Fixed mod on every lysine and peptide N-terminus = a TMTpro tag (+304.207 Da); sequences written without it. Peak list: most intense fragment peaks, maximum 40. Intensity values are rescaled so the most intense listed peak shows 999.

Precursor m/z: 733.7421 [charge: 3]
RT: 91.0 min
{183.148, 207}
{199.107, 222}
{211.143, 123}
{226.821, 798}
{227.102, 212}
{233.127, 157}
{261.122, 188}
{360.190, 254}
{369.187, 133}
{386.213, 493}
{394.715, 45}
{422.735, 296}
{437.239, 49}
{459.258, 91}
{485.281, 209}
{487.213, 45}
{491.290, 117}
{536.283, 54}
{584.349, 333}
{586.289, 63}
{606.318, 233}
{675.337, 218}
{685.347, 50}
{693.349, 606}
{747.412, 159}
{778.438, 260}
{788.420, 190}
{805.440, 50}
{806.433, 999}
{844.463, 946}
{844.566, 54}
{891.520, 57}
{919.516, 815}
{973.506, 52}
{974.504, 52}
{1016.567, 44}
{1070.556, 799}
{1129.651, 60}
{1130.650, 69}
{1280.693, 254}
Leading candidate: WDSLLPLPEPYVVPGGR (almost certain)
PTMs: only the fixed ones
Molecular formula: C98[13C]7H160N22[15N]2O27
Calculated mass: 2198.2060 Da
Error: -0.7 ppm
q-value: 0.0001
Neutral mass: 2198.204 Da
Order taken from the database: P14-R17
Peaks accounted for:
183.148,internal LP-28
199.107,internal PE-28
211.143,internal LP
227.102,internal PE
233.127,internal PY-28
261.122,internal PY
360.190,internal PYV
369.187,y4-17
386.213,y4
422.735,y8^2+
437.239,internal PLPE
459.258,internal PYVV
485.281,y5
487.213,internal PEPY
491.290,b1
584.349,y6
586.289,internal PEPYV
606.318,b2
675.337,b3-18
693.349,b3
747.412,y7
778.438,a4
788.420,b4-18
806.433,b4
844.463,y8
891.520,a5
919.516,b5
973.506,y9
974.504,y9 13C
1016.567,b6
1070.556,y10
1129.651,b7
1130.650,b7 13C
1280.693,y12

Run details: Cleaved with trypsin. Instrument: Orbitrap Fusion Lumos.